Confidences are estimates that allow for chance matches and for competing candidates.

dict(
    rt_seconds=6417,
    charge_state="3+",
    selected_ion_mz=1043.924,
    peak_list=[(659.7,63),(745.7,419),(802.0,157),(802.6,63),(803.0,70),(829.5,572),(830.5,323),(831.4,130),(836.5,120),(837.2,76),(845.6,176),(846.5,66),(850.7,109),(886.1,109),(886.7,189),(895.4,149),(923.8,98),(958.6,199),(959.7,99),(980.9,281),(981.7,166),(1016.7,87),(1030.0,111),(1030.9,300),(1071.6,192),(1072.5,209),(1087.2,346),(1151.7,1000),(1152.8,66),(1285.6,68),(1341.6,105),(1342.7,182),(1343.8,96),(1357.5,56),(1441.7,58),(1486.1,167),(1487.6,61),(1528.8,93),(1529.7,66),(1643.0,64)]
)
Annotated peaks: y9 = 829.5, y10 +E = 958.6, y11 +L = 1071.6, y14 +GNV = 1341.6, b2 +[TMTpro]-LK[TMTpro] = 850.7, b6(2+) = 659.7, b8(2+) +GD = 745.7, b9(2+) +I = 802.0, b10(2+) +S = 845.6, b11(2+) +V = 895.4, b12(2+) +G = 923.8, b13(2+) +N = 980.9, b14(2+) +V = 1030.0, b16(2+) +LE = 1151.7, y9+i = 830.5, y10+i = 959.7
First choice: [TMTpro]-LK[TMTpro]PEQLGDISVGNVLEPGAGAVMAR (strong)
Modifications: a TMTpro tag on the N-terminus and a TMTpro tag on K2
Protein match: 3-ketoacyl-CoA thiolase A, peroxisomal (Acaa1a, Q921H8)
Position in protein: 78-102
Taxon: Mus musculus
Measured neutral mass: 3128.750 Da

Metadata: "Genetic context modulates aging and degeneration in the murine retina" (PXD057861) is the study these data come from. Source species: Mus musculus. Half retinas extracted in methanol:acetonitrile:water, protein pellets resolubilized, reduced, alkylated, trypsin digested, C18 cleaned, TMTpro 16-plex labelled with pooled carrier; nanoLC 180 min on Orbitrap Eclipse with FAIMS, SPS MS3 real-time search, positive mode. The sample: material: retina; mixed conditions: nine mouse strains at 4, 12 and 18 months, both sexes, plus pooled carrier channel. Protease: trypsin. Tandem mass spectra were obtained on Orbitrap Eclipse by means of CID fragmentation. Fragment tolerance: 0.5 m/z.